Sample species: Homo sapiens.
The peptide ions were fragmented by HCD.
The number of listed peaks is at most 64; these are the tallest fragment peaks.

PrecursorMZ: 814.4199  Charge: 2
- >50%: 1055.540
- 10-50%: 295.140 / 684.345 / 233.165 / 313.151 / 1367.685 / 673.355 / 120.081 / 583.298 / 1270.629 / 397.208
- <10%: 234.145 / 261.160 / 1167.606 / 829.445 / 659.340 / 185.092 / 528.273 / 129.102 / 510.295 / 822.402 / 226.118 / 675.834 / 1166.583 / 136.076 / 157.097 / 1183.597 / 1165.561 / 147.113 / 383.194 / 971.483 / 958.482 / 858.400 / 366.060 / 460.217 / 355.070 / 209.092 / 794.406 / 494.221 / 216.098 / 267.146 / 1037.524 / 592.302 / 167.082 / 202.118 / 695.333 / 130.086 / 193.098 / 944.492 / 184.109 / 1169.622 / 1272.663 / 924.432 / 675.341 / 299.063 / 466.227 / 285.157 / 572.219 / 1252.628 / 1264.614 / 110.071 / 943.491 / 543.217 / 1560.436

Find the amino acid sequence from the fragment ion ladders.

Precursor neutral mass is 1626.825 Da (m/z 814.4199, charge state 2+).

y-ion ladder, read starting at the C-terminus, from H2O plus a proton (19.018):
y1 147.113: +128.095 = K
y2 234.145: +87.032 = S
y3 397.208: +163.063 = Y
y4 510.295: +113.087 = L/I
y5 673.355: +163.060 = Y
y ion 829.445: +156.090 = possibly R, or G + V (order not shown)
y ion 958.482: +129.037 = E
y ion 1055.540: +97.058 = P
y ion 1183.597: +128.057 = Q
y ion 1270.629: +87.032 = S
y ion 1367.685: +97.056 = P
Interval from the last y ion to the full peptide (MH+): 260.15 = possibly F + L/I (order not shown)

What the steps support is [260.15]PSQPE[156.090]YLYSK; they leave the rest open. L is written for L/I.

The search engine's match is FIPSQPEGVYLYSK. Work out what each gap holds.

260.15 Da is FI, whose residues add up to 260.152.
156.090 Da is GV, whose residues add up to 156.090.
Whole peptide: calculated 1626.829 Da, measured 1626.825.

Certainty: confident
Assigned peaks:
* 147.11 = y1+
* 234.15 = y2+
* 397.21 = y3+
* 510.30 = y4+
* 673.36 = y5+
* 829.45 = y7+
* 958.48 = y8+
* 1055.54 = y9+
* 528.27 = y9++
* 1183.60 = y10+
* 592.30 = y10++
* 1270.63 = y11+
* 1367.69 = y12+
* 684.35 = y12++
* 261.16 = b2+
* 129.10 = y1-H2O+
* 130.09 = y1-NH3+
* 1037.52 = y9-H2O+
* 583.30 = y10-H2O++
* 1252.63 = y11-H2O+
* 675.34 = y12-H2O++
* 675.83 = y12-NH3++
* 233.17 = a2+
* 157.10 = GV internal
* 167.08 = PS-H2O internal
* 185.09 = PS internal
* 216.10 = SQ internal
* 226.12 = QP internal
* 295.14 = PSQ-H2O internal
* 313.15 = PSQ internal
* 383.19 = PEGV internal
* 659.34 = PEGVYL internal
* 120.08 = imm(F)
* 136.08 = imm(Y)